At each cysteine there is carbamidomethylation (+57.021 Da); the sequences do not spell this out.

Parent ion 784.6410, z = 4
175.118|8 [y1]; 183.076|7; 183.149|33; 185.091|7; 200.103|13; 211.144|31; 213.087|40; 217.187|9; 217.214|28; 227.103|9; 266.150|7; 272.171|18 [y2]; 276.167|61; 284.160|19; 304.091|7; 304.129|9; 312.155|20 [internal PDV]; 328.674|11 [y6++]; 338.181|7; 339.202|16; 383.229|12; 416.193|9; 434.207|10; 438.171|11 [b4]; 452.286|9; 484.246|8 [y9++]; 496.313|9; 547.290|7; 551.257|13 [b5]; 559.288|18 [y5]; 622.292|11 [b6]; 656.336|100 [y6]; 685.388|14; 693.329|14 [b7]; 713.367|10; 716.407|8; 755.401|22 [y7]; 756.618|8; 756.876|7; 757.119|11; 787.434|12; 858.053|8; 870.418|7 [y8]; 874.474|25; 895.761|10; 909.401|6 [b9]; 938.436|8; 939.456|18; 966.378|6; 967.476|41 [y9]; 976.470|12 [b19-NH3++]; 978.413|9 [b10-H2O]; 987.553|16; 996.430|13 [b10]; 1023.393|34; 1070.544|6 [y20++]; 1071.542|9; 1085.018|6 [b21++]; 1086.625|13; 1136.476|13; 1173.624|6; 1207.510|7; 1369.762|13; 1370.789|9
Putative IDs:
* ENGHIAASESPEELRPPGPSLPDVPGTEPR	90%
PTMs: none
Calculated mass: 3134.5269 Da
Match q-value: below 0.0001
From protein: Reticulon (RTN1, E1BP30)
Order taken from the database: E1-H4, S8-E9, P11-L21, G26-E28

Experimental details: Species of origin: Bos taurus. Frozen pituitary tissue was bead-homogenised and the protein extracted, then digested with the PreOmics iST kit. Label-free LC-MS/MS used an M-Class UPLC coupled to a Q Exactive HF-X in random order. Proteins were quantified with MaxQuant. The sample: material: anterior pituitary; time: 21 weeks of age. Digested with trypsin. Fragment ions were generated by HCD.